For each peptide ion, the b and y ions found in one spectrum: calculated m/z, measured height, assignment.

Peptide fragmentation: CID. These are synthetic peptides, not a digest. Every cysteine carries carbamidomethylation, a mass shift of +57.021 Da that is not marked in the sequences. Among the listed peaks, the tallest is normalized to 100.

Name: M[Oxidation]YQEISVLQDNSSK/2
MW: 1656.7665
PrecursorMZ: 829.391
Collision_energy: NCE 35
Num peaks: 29
234.145 1 y(2)
311.106 7 b(2)
321.177 3 y(3)
396.198 1 y(7)^2+
435.220 5 y(4)
439.165 12 b(3)
489.249 1 y(9)^2+
545.791 1 y(10)^2+
550.247 21 y(5)
568.207 19 b(4)
610.312 1 y(11)^2+
674.341 3 y(12)^2+
678.305 34 y(6)
681.291 34 b(5)
768.323 8 b(6)
791.389 67 y(7)
867.392 10 b(7)
890.458 22 y(8)
977.490 100 y(9)
980.476 15 b(8)
1090.574 28 y(10)
1108.534 7 b(9)
1219.616 20 y(11)
1223.561 4 b(10)
1337.604 3 b(11)
1347.675 11 y(12)
1424.636 2 b(12)
1510.738 1 y(13)
1511.668 1 b(13)

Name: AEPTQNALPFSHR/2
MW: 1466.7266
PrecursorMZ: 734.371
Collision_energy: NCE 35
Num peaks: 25
298.140 1 b(3)
312.178 2 y(2)
399.187 3 b(4)
399.210 3 y(3)
414.230 1 y(7)^2+
471.251 1 y(8)^2+
527.246 1 b(5)
535.281 2 y(9)^2+
546.278 1 y(4)
634.331 100 y(11)^2+
641.289 2 b(6)
643.331 43 y(5)
647.315 1 b(12)^2+
712.326 6 b(7)
756.415 10 y(6)
825.410 9 b(8)
827.452 5 y(7)
922.463 1 b(9)
941.495 9 y(8)
1069.531 3 b(10)
1069.554 3 y(9)
1156.563 1 b(11)
1170.601 1 y(10)
1267.654 2 y(11)
1293.622 4 b(12)

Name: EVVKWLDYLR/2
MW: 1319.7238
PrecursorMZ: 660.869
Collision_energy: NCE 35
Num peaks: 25
229.118 6 b(2)
288.203 2 y(2)
328.187 3 b(3)
340.192 1 y(5)^2+
378.226 1 b(6)^2+
433.232 1 y(6)^2+
435.740 1 b(7)^2+
451.266 63 y(3)
456.282 3 b(4)
497.279 22 y(7)^2+
517.271 1 b(8)^2+
546.814 26 y(8)^2+
566.293 17 y(4)
573.813 1 b(9)^2+
596.348 6 y(9)^2+
642.361 12 b(5)
679.377 44 y(5)
755.445 4 b(6)
865.457 100 y(6)
870.472 29 b(7)
993.552 21 y(7)
1033.535 1 b(8)
1092.620 8 y(8)
1146.619 2 b(9)
1191.688 1 y(9)